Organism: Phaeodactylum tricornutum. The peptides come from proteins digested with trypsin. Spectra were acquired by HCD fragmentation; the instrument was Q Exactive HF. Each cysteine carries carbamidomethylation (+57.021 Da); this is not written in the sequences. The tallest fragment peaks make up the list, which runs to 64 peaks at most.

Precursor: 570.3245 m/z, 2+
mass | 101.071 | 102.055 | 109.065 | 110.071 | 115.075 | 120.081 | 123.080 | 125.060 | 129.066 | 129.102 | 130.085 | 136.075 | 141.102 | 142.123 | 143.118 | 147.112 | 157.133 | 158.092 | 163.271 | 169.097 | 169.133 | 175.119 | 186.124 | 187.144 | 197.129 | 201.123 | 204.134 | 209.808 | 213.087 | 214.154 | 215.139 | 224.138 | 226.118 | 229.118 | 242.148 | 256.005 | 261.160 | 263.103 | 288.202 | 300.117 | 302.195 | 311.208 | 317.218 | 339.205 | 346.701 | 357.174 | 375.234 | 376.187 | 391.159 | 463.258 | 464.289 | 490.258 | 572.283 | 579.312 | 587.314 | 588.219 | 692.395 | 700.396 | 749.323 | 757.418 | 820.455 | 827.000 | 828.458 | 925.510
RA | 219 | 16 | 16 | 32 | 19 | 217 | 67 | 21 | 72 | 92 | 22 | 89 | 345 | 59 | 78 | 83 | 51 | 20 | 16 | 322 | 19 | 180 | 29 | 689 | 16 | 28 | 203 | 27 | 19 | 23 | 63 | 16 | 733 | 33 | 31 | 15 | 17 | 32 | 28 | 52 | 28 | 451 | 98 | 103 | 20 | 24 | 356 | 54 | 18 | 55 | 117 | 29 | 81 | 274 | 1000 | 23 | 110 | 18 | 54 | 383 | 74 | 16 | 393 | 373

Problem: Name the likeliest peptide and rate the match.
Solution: TIPAGIPDSLR 99%

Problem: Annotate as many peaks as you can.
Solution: int(AG-CO) at 101.071, int(AG) at 129.066, int(PA-CO) at 141.102, y1-NH3 at 158.092, int(PA) at 169.097, y1 at 175.119, a2 at 187.144, b2-H2O at 197.129, int(SL) at 201.123, int(PD) at 213.087, b2 at 215.139, int(PAG) at 226.118, int(AGI) at 242.148, y2 at 288.202, int(PDS) at 300.117, int(IPAG) at 339.205, y3 at 375.234, y9++ at 463.258, y4 at 490.258, y5 at 587.314, y6 at 700.396, y7 at 757.418, y8 at 828.458, y9 at 925.510

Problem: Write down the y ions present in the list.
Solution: y1, y2, y3, y4, y5, y6, y7, y8 and y9.